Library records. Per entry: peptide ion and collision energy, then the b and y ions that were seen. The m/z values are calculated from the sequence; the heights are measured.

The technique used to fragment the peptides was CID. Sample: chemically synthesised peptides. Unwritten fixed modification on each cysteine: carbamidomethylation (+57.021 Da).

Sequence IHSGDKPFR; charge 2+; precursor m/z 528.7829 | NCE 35
- 806.4155 | 1000 = y7
- 472.2408 | 774 = y8^2
- 251.1503 | 507 = b2
- 510.2307 | 493 = b5
- 547.3351 | 408 = y4
- 719.3835 | 183 = y6
- 419.2401 | 113 = y3
- 338.1823 | 85 = b3
- 403.7114 | 85 = y7^2
- 441.7271 | 56 = b8^2
- 638.3256 | 56 = b6
- 882.4468 | 56 = b8
- 322.1874 | 42 = y2
- 662.3621 | 42 = y5
- 175.1190 | 28 = y1

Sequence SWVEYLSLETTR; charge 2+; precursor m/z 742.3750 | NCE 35
- 706.3730 | 1000 = y6
- 506.2569 | 663 = y4
- 819.4570 | 620 = y7
- 1111.5630 | 489 = y9
- 619.3409 | 467 = y5
- 778.3770 | 413 = b6
- 1210.6313 | 413 = y10
- 982.5204 | 402 = y8
- 665.2930 | 261 = b5
- 377.2143 | 250 = y3
- 865.4091 | 228 = b7
- 1107.5356 | 228 = b9
- 274.1186 | 196 = b2
- 978.4931 | 196 = b8
- 556.2852 | 185 = y9^2
- 373.1870 | 141 = b3
- 698.8590 | 141 = y11^2
- 502.2296 | 130 = b4
- 1208.5834 | 130 = b10
- 276.1666 | 98 = y2
- 605.8193 | 54 = y10^2
- 491.7638 | 22 = y8^2
- 1309.6311 | 22 = b11

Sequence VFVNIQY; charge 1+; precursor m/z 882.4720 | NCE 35
- 573.3395 | 1000 = b5
- 701.3981 | 870 = b6
- 460.2554 | 140 = b4
- 636.3351 | 110 = y5
- 537.2667 | 100 = y4
- 310.1397 | 90 = y2
- 423.2238 | 50 = y3
- 346.2125 | 30 = b3

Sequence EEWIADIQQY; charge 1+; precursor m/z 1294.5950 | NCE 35
- 857.4039 | 1000 = b7
- 1113.5211 | 760 = b9
- 985.4625 | 440 = b8
- 744.3199 | 360 = b6
- 1036.5098 | 260 = y8
- 737.3464 | 160 = y6
- 850.4305 | 110 = y7
- 558.2559 | 100 = b4
- 629.2930 | 80 = b5
- 666.3093 | 80 = y5
- 438.1983 | 70 = y3
- 445.1718 | 60 = b3
- 551.2824 | 40 = y4
- 1165.5524 | 10 = y9